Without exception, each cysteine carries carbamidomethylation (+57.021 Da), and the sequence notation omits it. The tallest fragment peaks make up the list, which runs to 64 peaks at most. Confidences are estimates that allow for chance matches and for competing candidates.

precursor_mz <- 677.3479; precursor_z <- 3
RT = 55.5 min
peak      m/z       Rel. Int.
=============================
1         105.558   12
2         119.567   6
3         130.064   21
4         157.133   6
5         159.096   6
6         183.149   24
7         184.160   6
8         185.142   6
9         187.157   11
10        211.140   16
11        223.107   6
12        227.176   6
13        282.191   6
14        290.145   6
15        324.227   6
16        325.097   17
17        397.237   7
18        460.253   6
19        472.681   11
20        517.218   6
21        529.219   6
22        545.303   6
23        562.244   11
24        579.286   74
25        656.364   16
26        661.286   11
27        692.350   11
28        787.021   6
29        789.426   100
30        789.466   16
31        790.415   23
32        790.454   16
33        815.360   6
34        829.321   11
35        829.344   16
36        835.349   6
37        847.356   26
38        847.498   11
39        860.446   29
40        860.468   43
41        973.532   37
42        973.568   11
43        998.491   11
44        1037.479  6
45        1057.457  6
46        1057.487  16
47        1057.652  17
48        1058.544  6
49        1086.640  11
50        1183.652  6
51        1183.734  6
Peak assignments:
579.29: y5
290.15: y5^2
692.35: y6
789.43: y7
860.47: y8
973.53: y9
1086.64: y10
1183.65: y11
517.22: b5
661.29: b7
847.36: b8
1057.49: b10
562.24: y5-NH3
829.34: b8-H2O
183.15: PL-CO internal
211.14: PL internal
227.18: LI internal
324.23: PLI internal
Peptide call: ATQDTGSWPLIAPLPSYGR
Estimated probability: 99%
Could also be: none close
Molecular formula: C92H140N24O28
Error: -2.5 ppm
Cleavages seen: 9 of 18
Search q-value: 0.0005
Observed mass: 2029.022 Da
Order not shown by the fragments: A1-T5, G6-S7, P15-R19

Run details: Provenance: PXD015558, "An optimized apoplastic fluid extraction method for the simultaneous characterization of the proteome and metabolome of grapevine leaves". organism=Vitis vinifera. Protein digestion was performed with trypsin. Mass spectrometer used: TripleTOF 6600.